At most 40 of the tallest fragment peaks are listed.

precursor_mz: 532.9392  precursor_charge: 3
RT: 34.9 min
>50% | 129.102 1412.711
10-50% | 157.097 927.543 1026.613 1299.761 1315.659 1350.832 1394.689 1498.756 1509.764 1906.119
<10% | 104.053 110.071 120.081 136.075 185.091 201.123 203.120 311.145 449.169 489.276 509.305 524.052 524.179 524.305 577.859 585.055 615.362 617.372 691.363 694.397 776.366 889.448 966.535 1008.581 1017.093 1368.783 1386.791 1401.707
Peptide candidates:
1) SPPGEYSYVKSIRN (confidence 90%)
Modified residues: none
Chemical formula: C71H109N19O23
Calculated monoisotopic mass: 1595.7944 Da
Precursor error: +0.9 ppm
Explained intensity: 42%
Source protein: Choline/ethanolamine transporter FLVCR1 (FLVCR1, E1B7A6)
Taxon: Bos taurus
Precursor neutral mass: 1595.796 Da
Residues the ladder does not order: G4-Y6, S7-V9, S11-N14
Ion assignments: 136.075 -> immonium Y; 157.097 -> a2; 185.091 -> b2; 201.123 -> int SI; 489.276 -> y4; 617.372 -> y5; 966.535 -> y8; 1315.659 -> y11; 1394.689 -> y12-H2O; 1412.711 -> y12; 1509.764 -> y13

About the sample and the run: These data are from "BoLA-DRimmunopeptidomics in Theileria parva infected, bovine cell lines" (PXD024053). Source organism: Bos taurus. The peptides were analyzed without enzymatic digestion.